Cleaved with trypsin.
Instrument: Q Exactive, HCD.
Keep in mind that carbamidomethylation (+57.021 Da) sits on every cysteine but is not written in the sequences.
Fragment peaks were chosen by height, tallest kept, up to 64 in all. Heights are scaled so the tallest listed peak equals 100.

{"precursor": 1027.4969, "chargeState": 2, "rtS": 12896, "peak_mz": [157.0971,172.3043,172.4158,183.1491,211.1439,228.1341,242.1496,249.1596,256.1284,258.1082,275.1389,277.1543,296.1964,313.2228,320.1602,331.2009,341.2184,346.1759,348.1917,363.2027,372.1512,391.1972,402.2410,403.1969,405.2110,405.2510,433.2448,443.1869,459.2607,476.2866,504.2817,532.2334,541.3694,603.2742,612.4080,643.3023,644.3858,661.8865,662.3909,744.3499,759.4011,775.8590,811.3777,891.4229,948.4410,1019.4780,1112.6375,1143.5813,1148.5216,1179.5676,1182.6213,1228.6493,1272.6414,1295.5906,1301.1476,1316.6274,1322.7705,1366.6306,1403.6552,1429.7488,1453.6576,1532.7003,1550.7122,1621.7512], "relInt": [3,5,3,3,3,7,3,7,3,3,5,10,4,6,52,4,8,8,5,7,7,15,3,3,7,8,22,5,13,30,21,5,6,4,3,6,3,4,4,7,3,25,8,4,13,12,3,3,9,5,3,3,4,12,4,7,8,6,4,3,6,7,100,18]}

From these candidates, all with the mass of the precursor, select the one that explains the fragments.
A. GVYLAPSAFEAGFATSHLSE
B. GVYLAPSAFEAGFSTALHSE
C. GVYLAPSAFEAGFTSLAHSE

C
Match counts for b and y ions: 17 for A, 18 for B and 20 for C.

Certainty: 0.99
Peaks accounted for:
372.15  y(3)
443.19  y(4)
643.30  y(6)
744.35  y(7)
891.42  y(8)
948.44  y(9)
1019.48  y(10)
1148.52  y(11)
1295.59  y(12)
1366.63  y(13)
1453.66  y(14)
1550.71  y(15)
775.86  y(15)^2+
1621.75  y(16)
811.38  y(16)^2+
157.10  b(2)
320.16  b(3)
433.24  b(4)
504.28  b(5)
759.40  b(8)
1532.70  y(15)-H2O
405.25  a(4)
476.29  a(5)
249.16  internal YL-CO
256.13  internal APS
258.11  internal EAG
277.15  internal YL
348.19  internal YLA
403.20  internal PSAF
603.27  internal PSAFEA